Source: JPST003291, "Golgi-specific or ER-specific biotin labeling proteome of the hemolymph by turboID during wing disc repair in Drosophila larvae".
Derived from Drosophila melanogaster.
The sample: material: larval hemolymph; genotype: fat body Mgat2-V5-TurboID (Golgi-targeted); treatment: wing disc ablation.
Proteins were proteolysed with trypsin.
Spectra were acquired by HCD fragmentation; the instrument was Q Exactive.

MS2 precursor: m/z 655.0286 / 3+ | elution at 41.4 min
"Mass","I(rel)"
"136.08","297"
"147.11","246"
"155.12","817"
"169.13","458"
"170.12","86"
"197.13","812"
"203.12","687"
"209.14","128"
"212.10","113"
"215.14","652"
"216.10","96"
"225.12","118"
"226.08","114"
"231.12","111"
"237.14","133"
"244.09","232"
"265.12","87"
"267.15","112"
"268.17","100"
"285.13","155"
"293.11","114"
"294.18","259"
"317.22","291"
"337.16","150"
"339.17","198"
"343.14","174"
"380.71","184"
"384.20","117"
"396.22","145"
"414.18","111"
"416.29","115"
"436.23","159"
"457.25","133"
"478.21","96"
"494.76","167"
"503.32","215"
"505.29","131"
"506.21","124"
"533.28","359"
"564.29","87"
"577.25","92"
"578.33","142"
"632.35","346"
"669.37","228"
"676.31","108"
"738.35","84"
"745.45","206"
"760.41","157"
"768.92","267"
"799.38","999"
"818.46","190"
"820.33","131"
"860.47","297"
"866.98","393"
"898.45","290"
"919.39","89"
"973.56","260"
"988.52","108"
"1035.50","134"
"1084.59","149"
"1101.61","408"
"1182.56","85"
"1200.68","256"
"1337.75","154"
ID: VMPVAQHVQIDLESVGLK
How sure: 99%
PTMs: none | Theoretical neutral mass: 1962.0608 Da | Intensity explained: 42% | Backbone bonds with an ion: 14 of 17 | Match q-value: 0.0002 | Protein: Hemolectin (Hml, Q9U5D0) | Residues: 577-594 | Species: Drosophila melanogaster | Residues the ladder does not order: V1-M2, A5-Q6, G16-L17
Peak labels:
| m/z | ion |
|---|---|
| 203.12 | a2 |
| 1101.61 | y10 |
| 866.98 | y16^2+ |
| 533.28 | internal PVAQH |
| 632.35 | y6 |
| 860.47 | y8 |
| 317.22 | y3 |
| 768.92 | y14^2+ |
| 973.56 | y9 |
| 1200.68 | y11 |
| 147.11 | y1 |
| 669.37 | y12^2+ |
| 503.32 | y5 |
| 745.45 | y7 |
| 818.46 | y15^2+ |
| 436.23 | internal VAQH |
| 760.41 | y14-NH3^2+ |
| 1337.75 | y12 |
| 337.16 | internal AQH |
| 1084.59 | y10-NH3 |
| 396.22 | internal PVAQ |
| 578.33 | y16^3+ |
| 416.29 | y4 |
| 231.12 | b2 |
| 268.17 | internal PVA |
Probable second peptide in the scan: EINEYEFHVPNMYFK, charge 3, m/z 653.97; its peaks: y2 294.18, y3 457.25, y6 799.38, y7 898.45, y8 1035.50